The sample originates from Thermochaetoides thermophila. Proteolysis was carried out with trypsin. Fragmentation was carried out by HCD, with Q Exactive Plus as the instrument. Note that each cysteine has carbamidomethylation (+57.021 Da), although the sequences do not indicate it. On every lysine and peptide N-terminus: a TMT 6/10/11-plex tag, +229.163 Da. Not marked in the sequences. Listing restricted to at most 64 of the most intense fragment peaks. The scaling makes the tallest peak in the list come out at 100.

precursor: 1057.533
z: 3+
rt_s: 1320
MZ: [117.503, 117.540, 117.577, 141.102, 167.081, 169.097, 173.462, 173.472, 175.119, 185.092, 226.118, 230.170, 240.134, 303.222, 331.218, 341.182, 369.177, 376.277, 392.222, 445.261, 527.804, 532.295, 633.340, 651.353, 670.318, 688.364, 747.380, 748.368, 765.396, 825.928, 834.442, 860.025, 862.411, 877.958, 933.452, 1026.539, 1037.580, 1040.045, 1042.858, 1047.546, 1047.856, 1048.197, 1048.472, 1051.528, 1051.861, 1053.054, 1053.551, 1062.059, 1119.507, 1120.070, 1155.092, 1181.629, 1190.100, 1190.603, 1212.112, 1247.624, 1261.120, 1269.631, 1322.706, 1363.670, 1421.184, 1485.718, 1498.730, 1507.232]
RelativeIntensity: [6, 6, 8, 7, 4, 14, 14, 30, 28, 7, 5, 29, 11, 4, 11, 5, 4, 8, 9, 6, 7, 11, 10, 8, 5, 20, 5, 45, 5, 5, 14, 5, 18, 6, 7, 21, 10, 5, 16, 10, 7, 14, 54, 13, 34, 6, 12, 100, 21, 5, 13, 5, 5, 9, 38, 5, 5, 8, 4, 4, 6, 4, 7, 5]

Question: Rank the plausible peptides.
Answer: {"TNSTN[Deamidated]NADAPSLSPSSGPSTPLRPSSIER": 0.95, "TNSTNN[Deamidated]ADAPSLSPSSGPSTPLRPSSIER": 0.05}
The doubt is over which residue is modified.

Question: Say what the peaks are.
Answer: AP-CO internal (141.102), PS-H2O internal (167.081), AP internal (169.097), y1 (175.119), PS internal (185.092), intact tag (230.170), a1 (303.222), b1 (331.218), b2 (445.261), y9++ (527.804), b3 (532.295), b4 (633.340), y6 (688.364), b5 (748.368), y16-NH3++ (825.928), y16++ (834.442), b6 (862.411), y17++ (877.958), b7 (933.452), y20++ (1026.539), y9-NH3 (1037.580), b8 (1048.472), precursor-H2O+++ (1051.528), precursor-NH3+++ (1051.861), y21-H2O++ (1053.054), y21-NH3++ (1053.551), y21++ (1062.059), b9 (1119.507), y23++ (1155.092), y24++ (1212.112), y25-NH3++ (1261.120), y25++ (1269.631), y12-NH3 (1322.706), y27++ (1363.670), b13-H2O (1485.718), b28++ (1498.730)